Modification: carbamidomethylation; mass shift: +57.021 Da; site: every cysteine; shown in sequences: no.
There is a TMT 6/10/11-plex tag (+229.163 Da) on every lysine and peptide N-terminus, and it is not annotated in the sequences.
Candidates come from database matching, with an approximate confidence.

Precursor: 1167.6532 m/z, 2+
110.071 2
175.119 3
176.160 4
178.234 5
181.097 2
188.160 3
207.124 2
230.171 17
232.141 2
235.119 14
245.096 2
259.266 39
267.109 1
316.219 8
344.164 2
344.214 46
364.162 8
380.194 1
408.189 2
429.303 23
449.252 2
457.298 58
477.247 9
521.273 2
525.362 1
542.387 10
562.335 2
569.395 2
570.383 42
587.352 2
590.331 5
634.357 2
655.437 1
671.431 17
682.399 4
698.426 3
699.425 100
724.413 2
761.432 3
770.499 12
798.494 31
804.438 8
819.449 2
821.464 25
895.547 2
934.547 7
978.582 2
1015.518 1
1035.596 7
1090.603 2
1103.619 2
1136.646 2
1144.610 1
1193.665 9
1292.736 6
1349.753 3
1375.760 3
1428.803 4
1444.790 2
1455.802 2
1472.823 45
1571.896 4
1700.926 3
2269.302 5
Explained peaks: 110.07 [immonium H] | 175.12 [y1] | 207.12 [internal-PH-CO] | 230.17 [tag ion] | 232.14 [y2] | 235.12 [internal-PH] | 245.10 [internal-PM(ox)] | 267.11 [internal-HE] | 316.22 [a1] | 344.16 [internal-VPM(ox)] | 344.21 [b1] | 364.16 [internal-PHE] | 380.19 [internal-HEI] | 429.30 [a2] | 449.25 [internal-TIPH] | 457.30 [b2] | 477.25 [internal-IPHE] | 542.39 [a3] | 570.38 [b3] | 587.35 [y5] | 590.33 [internal-PHEII] | 671.43 [a4] | 682.40 [b4-NH3] | 699.43 [b4] | 724.41 [y6] | 770.50 [a5] | 798.49 [b5] | 804.44 [y7-NH3] | 821.46 [y7] | 895.55 [b6] | 934.55 [y8] | 978.58 [b7-CH4SO] | 1035.60 [y9] | 1136.65 [y10] | 1193.67 [y11] | 1292.74 [y12] | 1472.82 [y14-CH4SO] | 1571.90 [y15-CH4SO] | 1700.93 [y16-CH4SO]
Matches:
- NLIEVPM(ox)VGTTIPHEIIGR (confident)
Error: -2.6 ppm | Bonds covered: 16 of 18 | Organism: Bacillus subtilis | Precursor neutral mass: 2333.292 Da

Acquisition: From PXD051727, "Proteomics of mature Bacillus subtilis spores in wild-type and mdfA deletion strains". Origin (species): Bacillus subtilis PY79. Sample conditions: strain: PY79; material: mature spores; extract: high pH reversed-phase peptide fraction; fraction: 5. enzyme=trypsin. Spectra were acquired on Orbitrap Fusion.